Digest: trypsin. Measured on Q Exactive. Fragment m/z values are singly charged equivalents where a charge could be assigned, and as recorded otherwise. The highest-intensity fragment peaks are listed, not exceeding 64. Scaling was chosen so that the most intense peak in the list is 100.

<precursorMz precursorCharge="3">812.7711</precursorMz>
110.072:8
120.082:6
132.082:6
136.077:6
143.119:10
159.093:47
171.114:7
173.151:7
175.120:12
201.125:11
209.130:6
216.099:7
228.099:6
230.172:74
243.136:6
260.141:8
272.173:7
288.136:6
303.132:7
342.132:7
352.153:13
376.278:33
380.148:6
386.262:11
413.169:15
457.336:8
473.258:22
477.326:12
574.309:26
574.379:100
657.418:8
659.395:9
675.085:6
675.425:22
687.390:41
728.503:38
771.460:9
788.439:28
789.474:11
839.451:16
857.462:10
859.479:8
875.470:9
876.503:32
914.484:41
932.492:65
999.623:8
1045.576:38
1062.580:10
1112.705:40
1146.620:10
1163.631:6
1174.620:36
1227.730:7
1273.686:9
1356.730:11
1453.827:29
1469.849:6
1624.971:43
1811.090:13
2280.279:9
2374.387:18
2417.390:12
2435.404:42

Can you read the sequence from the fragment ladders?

Since the precursor at m/z 812.7711 has charge 3+, its neutral mass is 2435.291 Da.

y series from the C-terminal end, starting value H2O + H+ (19.018):
y1 376.278: +357.260 = K(+229.16)
y2 477.326: +101.048 = T
y3 574.379: +97.053 = P
y4 675.425: +101.046 = T
y5 789.474: +114.049 = N
y6 876.503: +87.029 = S
y7 1062.580: +186.077 = W
y8 1163.631: +101.051 = T
Going from the last y ion to the whole peptide (MH+): 1272.67 = an unresolved gap

b series | from N-terminus | start H+ (1.007):
b(n) 473.258: +472.251 = a gap (could be D + Q, or E + N, or G + W, after taking off the terminal +229.16, in either order)
b(n) 574.309: +101.051 = T
b(n) 687.390: +113.081 = L/I
b(n) 788.439: +101.049 = T
b(n) 875.470: +87.031 = S
b(n) 932.492: +57.022 = G
b(n) 1045.576: +113.084 = L/I
b(n) 1174.620: +129.044 = E
b(n) 1273.686: +99.066 = V

Combined: <gap 472.251>TLTSGLEVTWSNTPTK[+229.1629]. These steps give only the mass of each gap. I and L are not distinguished.

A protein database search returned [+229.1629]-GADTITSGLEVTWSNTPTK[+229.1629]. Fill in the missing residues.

[+229.1629]-GAD accounts for the 472.251 gap (calc. 472.248).
The peptide's calculated mass is 2435.295 Da.

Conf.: firm
Ion assignments: 143.119 (internal GL-CO), 159.093 (imm(W)), 171.114 (internal GL), 201.125 (internal VT), 216.099 (internal NT), 230.172 (whole tag), 243.136 (internal LE), 260.141 (internal TW-CO), 288.136 (internal TW), 303.132 (internal SNT), 376.278 (y1), 473.258 (b3), 477.326 (y2), 574.309 (b4), 574.379 (y3), 657.418 (y4-H2O), 659.395 (a5), 675.425 (y4), 687.390 (b5), 771.460 (y5-H2O), 788.439 (b6), 789.474 (y5), 857.462 (b7-H2O), 859.479 (y6-NH3), 875.470 (b7), 876.503 (y6), 914.484 (b8-H2O), 932.492 (b8), 1045.576 (b9), 1062.580 (y7), 1146.620 (a10), 1163.631 (y8), 1174.620 (b10), 1273.686 (b11), 1356.730 (b12-H2O)